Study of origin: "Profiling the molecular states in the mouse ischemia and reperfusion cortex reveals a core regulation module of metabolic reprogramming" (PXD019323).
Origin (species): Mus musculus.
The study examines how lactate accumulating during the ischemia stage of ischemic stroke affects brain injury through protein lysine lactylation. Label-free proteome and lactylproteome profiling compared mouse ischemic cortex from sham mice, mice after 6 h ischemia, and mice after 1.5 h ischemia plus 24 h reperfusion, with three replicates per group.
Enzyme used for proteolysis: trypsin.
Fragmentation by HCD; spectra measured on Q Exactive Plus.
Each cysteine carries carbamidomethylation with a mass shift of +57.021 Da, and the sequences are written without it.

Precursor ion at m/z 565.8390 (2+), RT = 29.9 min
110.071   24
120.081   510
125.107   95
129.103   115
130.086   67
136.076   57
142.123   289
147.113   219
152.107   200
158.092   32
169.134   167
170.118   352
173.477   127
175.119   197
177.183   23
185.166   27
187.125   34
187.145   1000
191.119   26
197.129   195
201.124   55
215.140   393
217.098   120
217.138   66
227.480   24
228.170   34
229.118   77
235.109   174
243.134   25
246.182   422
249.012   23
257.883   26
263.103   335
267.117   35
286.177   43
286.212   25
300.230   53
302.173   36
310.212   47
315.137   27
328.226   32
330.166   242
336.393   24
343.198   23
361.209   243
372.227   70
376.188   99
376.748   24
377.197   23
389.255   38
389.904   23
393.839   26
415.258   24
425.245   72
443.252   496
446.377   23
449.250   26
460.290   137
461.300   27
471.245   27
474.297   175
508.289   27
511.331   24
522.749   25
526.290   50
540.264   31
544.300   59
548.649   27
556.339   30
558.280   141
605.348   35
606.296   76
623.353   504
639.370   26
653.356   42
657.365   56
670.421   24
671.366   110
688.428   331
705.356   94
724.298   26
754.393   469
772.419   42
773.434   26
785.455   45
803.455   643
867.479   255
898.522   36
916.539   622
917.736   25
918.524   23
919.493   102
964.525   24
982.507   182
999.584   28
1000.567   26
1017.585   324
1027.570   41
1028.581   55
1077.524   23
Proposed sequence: LTLDK[+86.0368]LDVK - good, 90%
Theoretical neutral mass: 1129.6594 Da
Precursor error: +3.5 ppm
Matched intensity: 53%
Source protein: Phosphoglycerate kinase 1 (Pgk1, P09411)
Residues: 7-15
Organism: Mus musculus
Order taken from the database: none
Peak labels:
- y1-H2O, 129.103
- y1-NH3, 130.086
- y1, 147.113
- a2, 187.145
- b2-H2O, 197.129
- int. LD-CO, 201.124
- b2, 215.140
- y2-H2O, 228.170
- int. LD, 229.118
- y2, 246.182
- a3, 300.230
- int. DK[+86.0368]-CO, 302.173
- b3-H2O, 310.212
- b3, 328.226
- int. DK[+86.0368], 330.166
- y3-H2O, 343.198
- y3, 361.209
- a4, 415.258
- b4-H2O, 425.245
- b4, 443.252
- y4, 474.297
- int. TLDK[+86.0368], 544.300
- int. LDK[+86.0368]L, 556.339
- int. DK[+86.0368]LD, 558.280
- b5-H2O, 639.370
- y5-H2O, 670.421
- y5, 688.428
- y6, 803.455
- b7-H2O, 867.479
- y7-H2O, 898.522
- y7, 916.539
- y8-H2O, 999.584
- y8-NH3, 1000.567
- y8, 1017.585